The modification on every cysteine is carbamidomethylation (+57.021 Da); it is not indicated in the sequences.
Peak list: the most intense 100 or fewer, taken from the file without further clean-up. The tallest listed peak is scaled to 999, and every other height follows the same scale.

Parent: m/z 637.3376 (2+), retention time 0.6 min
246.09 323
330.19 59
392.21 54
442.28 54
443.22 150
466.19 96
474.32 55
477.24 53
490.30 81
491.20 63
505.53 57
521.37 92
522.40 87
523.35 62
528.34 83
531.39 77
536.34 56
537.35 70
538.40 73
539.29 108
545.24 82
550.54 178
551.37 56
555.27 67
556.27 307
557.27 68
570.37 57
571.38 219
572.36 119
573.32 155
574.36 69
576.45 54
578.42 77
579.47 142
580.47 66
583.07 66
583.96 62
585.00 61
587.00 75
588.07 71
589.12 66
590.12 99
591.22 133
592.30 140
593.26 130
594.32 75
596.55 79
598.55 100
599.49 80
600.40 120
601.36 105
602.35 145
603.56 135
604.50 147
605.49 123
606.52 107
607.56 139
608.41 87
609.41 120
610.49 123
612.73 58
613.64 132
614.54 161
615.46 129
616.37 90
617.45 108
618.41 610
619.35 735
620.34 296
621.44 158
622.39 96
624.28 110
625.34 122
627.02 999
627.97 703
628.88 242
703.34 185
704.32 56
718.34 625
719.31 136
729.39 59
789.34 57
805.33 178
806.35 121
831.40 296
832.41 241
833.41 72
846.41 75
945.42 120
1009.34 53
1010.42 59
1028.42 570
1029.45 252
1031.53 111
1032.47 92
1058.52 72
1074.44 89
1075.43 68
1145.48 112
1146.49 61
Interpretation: KAELESAALDAR (confidence 0.99)
Mods: none
Formula: C53H92N16O20
Calculated mass: 1272.6674 Da
Intensity explained: 19%
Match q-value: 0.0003
Neutral mass: 1272.661 Da
Order taken from the database: S6-A7, L9-D10, A11-R12
Fragment annotation: 246.09 (y2) | 474.32 (y4) | 545.24 (y5) | 703.34 (y7) | 832.41 (y8) | 945.42 (y9) | 1074.44 (y10) | 1145.48 (y11) | 573.32 (y11++) | 442.28 (b4) | 571.38 (b5) | 729.39 (b7) | 1028.42 (b10) | 1010.42 (b10-H2O) | 704.32 (y7 iso1) | 833.41 (y8 iso1) | 1029.45 (b10 iso1) | 1075.43 (y10 iso1) | 1146.49 (y11 iso1)

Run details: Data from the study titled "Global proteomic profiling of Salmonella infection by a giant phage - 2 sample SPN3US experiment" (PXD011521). Cells pelleted and boiled in SDS buffer; SDS-PAGE with six gel slices per lane; TCEP reduction, iodoacetamide alkylation, trypsin digestion; label-free HPLC-ESI-MS/MS on an LTQ Orbitrap Velos Pro. Protein cleavage by trypsin. The instrument was LTQ Orbitrap Velos. The fragment scans are low resolution (about ±0.5 m/z).